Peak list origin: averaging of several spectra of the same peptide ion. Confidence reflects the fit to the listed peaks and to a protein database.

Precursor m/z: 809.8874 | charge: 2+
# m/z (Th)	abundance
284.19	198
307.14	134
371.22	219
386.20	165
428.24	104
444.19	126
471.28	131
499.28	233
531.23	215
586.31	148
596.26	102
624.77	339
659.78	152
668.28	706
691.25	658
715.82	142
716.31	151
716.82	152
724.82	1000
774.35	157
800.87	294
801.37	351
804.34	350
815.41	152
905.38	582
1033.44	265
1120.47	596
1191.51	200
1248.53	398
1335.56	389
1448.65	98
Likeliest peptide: AVISGASQTLC[+57.0215]SHC[+57.0215]K (confident)
Modified residues: carbamidomethylation on C11 and carbamidomethylation on C14 | Elemental formula: C65H111N21O23S2 | Calculated mass: 1617.7603 Da | Explained intensity: 98% | Order taken from the database: C14-K15
Explained peaks: 724.82 -> y13++, 668.28 -> y12++, 691.25 -> y5, 1120.47 -> y9, 905.38 -> y7, 1248.53 -> y11, 1335.56 -> y12, 801.37 -> precursor-NH3++, 804.34 -> y6, 624.77 -> y11++, 800.87 -> precursor-H2O++, 1033.44 -> y8, 499.28 -> b6, 371.22 -> b4, 531.23 -> y4, 1191.51 -> y10, 284.19 -> b3, 774.35 -> y14++, 815.41 -> b9, 659.78 -> y12-NH3++, 716.82 -> y13-NH3++ M+1, 716.31 -> y13-NH3++, 586.31 -> b7, 715.82 -> y13-H2O++, 307.14 -> y2, 471.28 -> a6, 444.19 -> y3, 428.24 -> b5, 596.26 -> y10++, 1448.65 -> y13

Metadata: Organism(s): Zea mays. Fragmented using CID.